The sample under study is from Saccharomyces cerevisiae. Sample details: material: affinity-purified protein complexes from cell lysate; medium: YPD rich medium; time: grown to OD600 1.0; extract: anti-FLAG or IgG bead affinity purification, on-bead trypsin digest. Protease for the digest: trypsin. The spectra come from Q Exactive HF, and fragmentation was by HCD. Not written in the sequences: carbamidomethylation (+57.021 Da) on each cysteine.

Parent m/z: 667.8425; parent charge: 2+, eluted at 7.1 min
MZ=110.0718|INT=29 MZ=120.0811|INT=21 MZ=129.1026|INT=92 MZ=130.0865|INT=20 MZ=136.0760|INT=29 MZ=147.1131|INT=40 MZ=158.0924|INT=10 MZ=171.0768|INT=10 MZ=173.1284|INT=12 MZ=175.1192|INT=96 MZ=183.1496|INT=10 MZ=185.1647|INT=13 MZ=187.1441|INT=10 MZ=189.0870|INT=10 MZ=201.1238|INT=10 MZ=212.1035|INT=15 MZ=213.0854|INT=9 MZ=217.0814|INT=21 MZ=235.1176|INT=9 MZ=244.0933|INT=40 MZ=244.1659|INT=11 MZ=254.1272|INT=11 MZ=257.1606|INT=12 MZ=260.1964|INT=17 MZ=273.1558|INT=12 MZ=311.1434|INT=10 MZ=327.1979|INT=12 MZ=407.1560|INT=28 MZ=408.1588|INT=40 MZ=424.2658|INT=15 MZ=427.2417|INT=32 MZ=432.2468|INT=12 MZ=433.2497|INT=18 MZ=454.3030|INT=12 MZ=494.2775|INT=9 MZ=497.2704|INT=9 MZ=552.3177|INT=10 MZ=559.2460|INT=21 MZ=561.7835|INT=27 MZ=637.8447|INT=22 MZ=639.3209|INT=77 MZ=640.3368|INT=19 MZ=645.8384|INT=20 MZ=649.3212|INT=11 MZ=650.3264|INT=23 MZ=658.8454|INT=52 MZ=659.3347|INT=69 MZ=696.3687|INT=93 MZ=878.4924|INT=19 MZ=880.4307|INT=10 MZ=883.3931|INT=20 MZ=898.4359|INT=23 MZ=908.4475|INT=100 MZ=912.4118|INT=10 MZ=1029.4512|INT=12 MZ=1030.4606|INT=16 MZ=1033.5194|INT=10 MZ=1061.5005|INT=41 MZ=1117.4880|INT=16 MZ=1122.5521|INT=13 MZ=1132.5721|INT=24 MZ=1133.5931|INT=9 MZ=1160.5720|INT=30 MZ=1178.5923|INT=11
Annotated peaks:
mz,ion
175.1192,y1 +R
696.3687,y6
908.4475,y8 +PD
1178.5923,y10 +NR
427.2417,b4
639.3209,b6 +PD
898.4359,b9 +SAT
1061.5005,b10 +Y
1160.5720,b11 +V
158.0924,y1-17
257.1606,y2-17
880.4307,b9-18
129.1026,a2
1132.5721,a11
658.8454,precursor-18^2
659.3347,precursor-17^2
213.0854,PD internal
136.0760,immonium Y
Proposed sequence: VGNRPDSATYVR (confidence 0.99)
Modifications: none
Molecular formula: C56H91N19O19
Intensity explained: 52%
Bonds covered: 6 of 11
Species: Saccharomyces cerevisiae
Neutral mass: 1333.670 Da
Cleavage: one end was not made by the enzyme